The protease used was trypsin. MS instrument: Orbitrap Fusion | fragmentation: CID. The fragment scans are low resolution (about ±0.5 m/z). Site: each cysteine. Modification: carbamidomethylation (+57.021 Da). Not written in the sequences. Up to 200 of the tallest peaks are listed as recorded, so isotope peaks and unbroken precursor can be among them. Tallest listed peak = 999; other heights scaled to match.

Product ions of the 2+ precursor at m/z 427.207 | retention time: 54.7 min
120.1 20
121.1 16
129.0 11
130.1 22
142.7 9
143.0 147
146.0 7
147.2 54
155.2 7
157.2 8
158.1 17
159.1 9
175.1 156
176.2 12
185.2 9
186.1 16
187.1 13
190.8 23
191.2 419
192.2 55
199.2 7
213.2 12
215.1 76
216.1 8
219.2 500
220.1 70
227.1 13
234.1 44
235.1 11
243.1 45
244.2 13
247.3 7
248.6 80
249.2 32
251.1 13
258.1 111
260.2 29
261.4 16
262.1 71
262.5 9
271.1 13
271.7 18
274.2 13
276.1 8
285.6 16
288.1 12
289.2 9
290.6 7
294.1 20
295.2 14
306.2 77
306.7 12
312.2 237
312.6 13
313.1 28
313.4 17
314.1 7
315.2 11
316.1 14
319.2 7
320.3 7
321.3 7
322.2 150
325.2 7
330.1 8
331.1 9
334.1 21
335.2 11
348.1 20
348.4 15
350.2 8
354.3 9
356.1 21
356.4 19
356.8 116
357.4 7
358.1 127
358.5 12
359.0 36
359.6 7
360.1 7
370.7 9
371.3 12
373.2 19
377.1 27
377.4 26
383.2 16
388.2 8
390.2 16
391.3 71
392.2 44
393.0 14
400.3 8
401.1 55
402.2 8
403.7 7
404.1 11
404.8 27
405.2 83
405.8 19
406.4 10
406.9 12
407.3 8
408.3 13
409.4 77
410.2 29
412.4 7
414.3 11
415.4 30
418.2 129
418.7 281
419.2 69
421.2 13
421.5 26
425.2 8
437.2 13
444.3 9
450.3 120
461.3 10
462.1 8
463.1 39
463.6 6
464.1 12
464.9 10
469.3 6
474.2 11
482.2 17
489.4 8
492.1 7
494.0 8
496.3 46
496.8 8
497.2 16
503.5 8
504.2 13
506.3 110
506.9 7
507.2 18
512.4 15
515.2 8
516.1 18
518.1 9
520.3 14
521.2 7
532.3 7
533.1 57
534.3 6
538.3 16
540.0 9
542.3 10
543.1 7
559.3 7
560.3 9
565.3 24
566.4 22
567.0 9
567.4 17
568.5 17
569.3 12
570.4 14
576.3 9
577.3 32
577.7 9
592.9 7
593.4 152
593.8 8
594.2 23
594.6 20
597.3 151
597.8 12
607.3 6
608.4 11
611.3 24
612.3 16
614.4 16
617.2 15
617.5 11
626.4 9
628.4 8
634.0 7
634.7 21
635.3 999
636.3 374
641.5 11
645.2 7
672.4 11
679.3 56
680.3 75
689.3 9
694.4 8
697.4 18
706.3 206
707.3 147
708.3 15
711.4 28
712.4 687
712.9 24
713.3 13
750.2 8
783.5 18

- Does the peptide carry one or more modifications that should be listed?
  Negative.

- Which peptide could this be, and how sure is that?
  FAEDMIK
Reliability: 99%

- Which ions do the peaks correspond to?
  635.3: y5, 219.2: b2, 191.2: a2, 636.3: y5 M+1, 706.3: y6, 418.2: parent-H2O++, 506.3: y4, 391.3: y3, 679.3: a6, 147.2: y1, 463.1: b4, 260.2: y2, 348.1: b3

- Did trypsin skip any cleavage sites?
  Missed cleavages: none.